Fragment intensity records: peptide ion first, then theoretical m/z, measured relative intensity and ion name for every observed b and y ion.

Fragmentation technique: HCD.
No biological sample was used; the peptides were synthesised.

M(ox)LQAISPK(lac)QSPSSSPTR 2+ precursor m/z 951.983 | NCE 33
175.1190,7% y1
261.1267,17% b2
373.2194,6% y3
389.1853,41% b3
460.2224,44% b4
731.3682,17% y7
818.4003,20% y8
946.4589,11% y9
1243.6277,62% y11
1330.6598,100% y12
1443.7148,22% b13
1443.7438,22% y13
1514.7809,15% y14
1642.8395,6% y15

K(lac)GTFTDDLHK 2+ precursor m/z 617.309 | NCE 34
147.1128,45% y1
258.1448,98% b2
284.1717,70% y2
359.1925,100% b3
397.2558,38% y3
506.2609,6% b4
512.2827,27% y4
544.2563,9% b9(2+)
607.3086,20% b5
627.3097,34% y5
722.3356,4% b6
728.3574,35% y6
875.4258,69% y7
950.4465,5% b8
976.4734,57% y8
1033.4949,92% y9
1087.5055,13% b9

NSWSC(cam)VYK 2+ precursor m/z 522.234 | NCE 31
147.1128,65% y1
202.0822,60% b2
310.1761,52% y2
388.1616,12% b3
409.2445,13% y3
421.6969,5% y6(2+)
475.1936,4% b4
569.2752,29% y4
656.3073,100% y5
842.3865,58% y6
897.3560,4% b7
929.4186,10% y7

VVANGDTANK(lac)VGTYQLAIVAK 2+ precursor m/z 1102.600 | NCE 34
147.1128,36% y1
199.1441,34% b2
218.1499,54% y2
270.1812,13% b3
317.2183,47% y3
384.2242,12% b4
430.3024,28% y4
501.3395,25% y5
614.4236,12% y6
905.5455,14% y8
1042.5164,15% b10
1063.6146,100% y10
1162.6830,49% y11
1362.7991,22% y12
1476.8420,21% y13
1547.8792,23% y14
1648.9269,13% y15

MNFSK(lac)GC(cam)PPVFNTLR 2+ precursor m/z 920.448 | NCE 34
175.1190,11% y1
246.0907,28% b2
288.2030,4% y2
389.2507,3% y3
393.1591,8% b3
472.2716,5% y8(2+)
480.1911,3% b4
503.2936,6% y4
650.3621,11% y5
680.3073,2% b5
737.3287,2% b6
749.4304,2% y6
846.4832,10% y7
943.5359,100% y8
1160.5881,18% y10

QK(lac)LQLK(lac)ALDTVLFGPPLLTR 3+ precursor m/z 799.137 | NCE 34
175.1190,16% y1
276.1666,3% y2
300.1974,5% y5(2+)
329.1819,10% b2
348.7238,20% y6(2+)
442.2660,37% b3
477.7846,24% b7(2+)
534.3266,11% b8(2+)
570.3246,7% b4
599.3875,10% y5
642.3639,14% b10(2+)
683.4086,21% b5
696.4403,70% y6
753.4617,100% y7
883.5247,21% b6
900.5302,82% y8
954.5618,32% b7
1013.6143,63% y9
1067.6459,8% b8
1112.6826,10% y10
1213.7303,3% y11
1328.7573,5% y12

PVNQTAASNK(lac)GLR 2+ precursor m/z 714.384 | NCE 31
175.1190,43% y1
197.1284,64% b2
288.2030,2% y2
311.1714,56% b3
345.2245,17% y3
439.2299,26% b4
495.2724,5% y9(2+)
540.2776,19% b5
542.2751,1% b10(2+)
545.3406,14% y4
611.3148,2% b6
616.3231,8% y11(2+)
659.3835,15% y5
682.3519,3% b7
746.4155,47% y6
769.3839,1% b8
817.4526,47% y7
883.4268,1% b9
888.4897,100% y8
989.5374,82% y9
1117.5961,32% y10
1231.6389,69% y11
1330.7074,12% y12

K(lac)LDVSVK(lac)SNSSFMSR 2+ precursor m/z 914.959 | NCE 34
175.1190,12% y1
262.1510,10% y2
314.2074,36% b2
393.1915,7% y3
429.2344,100% b3
528.3028,8% b4
540.2599,7% y4
615.3348,5% b5
627.2919,7% y5
714.3239,11% y6
714.4033,2% b6
828.3669,15% y7
914.5193,1% b7
915.3989,53% y8
1115.5150,73% y9
1214.5834,33% y10
1301.6155,98% y11
1400.6838,23% y12
1515.7108,46% y13
1628.7948,7% y14

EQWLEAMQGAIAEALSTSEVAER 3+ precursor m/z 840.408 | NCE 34
175.1190,100% y1
258.1085,33% b2
304.1616,27% y2
375.1987,27% y3
474.2671,24% y4
690.3417,35% y6
757.3515,17% b6
791.3893,40% y7
878.4214,95% y8
991.5055,44% y9
1062.5426,44% y10
1144.5092,14% b10
1191.5852,34% y11
1262.6223,29% y12

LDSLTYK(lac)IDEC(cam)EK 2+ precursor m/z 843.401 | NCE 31
147.1128,33% y1
276.1554,16% y2
316.1503,100% b3
429.2344,34% b4
530.2820,19% b5
685.8290,22% y10(2+)
893.4615,16% b7
1370.6508,7% y10

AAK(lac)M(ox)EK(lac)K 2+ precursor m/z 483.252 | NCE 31
143.0815,62% b2
147.1128,100% y1
310.1414,1% b5(2+)
312.1571,7% y4(2+)
343.1976,40% b3
347.2289,30% y2
410.1995,4% b6(2+)
412.2151,94% y5(2+)
447.7337,45% y6(2+)
476.2715,27% y3
490.2330,8% b4
619.2756,10% b5
623.3069,71% y4
819.3917,10% b6
823.4230,55% y5
894.4601,19% y6

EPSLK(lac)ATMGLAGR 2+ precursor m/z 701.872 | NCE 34
175.1190,17% y1
227.1026,5% b2
232.1404,7% y2
303.1775,11% y3
314.1347,2% b3
416.2616,2% y4
427.2187,1% b4
473.2831,17% y5
488.7658,2% y9(2+)
604.3235,17% y6
627.3348,2% b5
637.3503,3% y12(2+)
705.3712,45% y7
776.4083,100% y8
976.5244,53% y9
1089.6085,8% y10
1176.6405,17% y11

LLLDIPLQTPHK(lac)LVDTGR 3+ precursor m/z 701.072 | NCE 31
175.1190,15% y1
227.1754,67% b2
333.1881,9% y3
340.2595,1% b3
448.2150,7% y4
455.2864,39% b4
499.2749,4% y8(2+)
547.8013,8% y9(2+)
598.3251,5% y10(2+)
660.3675,3% y6
662.3544,12% y11(2+)
767.4229,100% y13(2+)
823.9648,15% y14(2+)
860.4836,4% y7
881.4783,5% y15(2+)
938.0204,5% y16(2+)
1094.5953,22% y9
1104.6664,3% b10
1195.6429,3% y10